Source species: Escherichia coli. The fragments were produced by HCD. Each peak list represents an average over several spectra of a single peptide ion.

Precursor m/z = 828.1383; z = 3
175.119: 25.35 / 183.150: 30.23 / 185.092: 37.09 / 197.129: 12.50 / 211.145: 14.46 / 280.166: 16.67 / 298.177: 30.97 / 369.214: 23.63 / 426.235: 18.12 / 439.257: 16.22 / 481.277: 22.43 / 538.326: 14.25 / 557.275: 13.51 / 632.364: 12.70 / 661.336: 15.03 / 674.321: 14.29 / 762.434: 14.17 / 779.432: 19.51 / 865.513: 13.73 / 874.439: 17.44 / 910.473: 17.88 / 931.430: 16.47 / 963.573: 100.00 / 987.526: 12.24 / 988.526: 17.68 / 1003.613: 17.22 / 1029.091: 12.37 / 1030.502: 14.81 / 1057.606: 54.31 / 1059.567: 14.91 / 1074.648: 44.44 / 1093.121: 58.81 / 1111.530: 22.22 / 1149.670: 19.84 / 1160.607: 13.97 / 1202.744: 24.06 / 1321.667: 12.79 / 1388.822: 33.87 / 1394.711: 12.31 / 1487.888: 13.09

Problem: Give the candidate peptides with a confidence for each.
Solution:
1) SPIAGMPVLEVWKAQNVIVFKR (99%)

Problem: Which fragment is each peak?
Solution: y1+ (175.119), y8+ (1003.613), y9+ (1074.648), y10+ (1202.744), y11+ (1388.822), y12+ (1487.888), y14++ (865.513), y16++ (963.573), y17++ (1029.091), y18++ (1057.606), y19++ (1093.121), y20++ (1149.670), b2+ (185.092), b3+ (298.177), b4+ (369.214), b5+ (426.235), b6+ (557.275), b3-H2O+ (280.166), int. PI-CO (183.150), int. PV (197.129), int. PI (211.145), int. PVLE (439.257), int. PVLEV (538.326)

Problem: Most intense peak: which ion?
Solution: The ion observed at m/z 963.573 is y16++. It represents the last 16 residues (PVLEVWKAQNVIVFKR), charge 2+.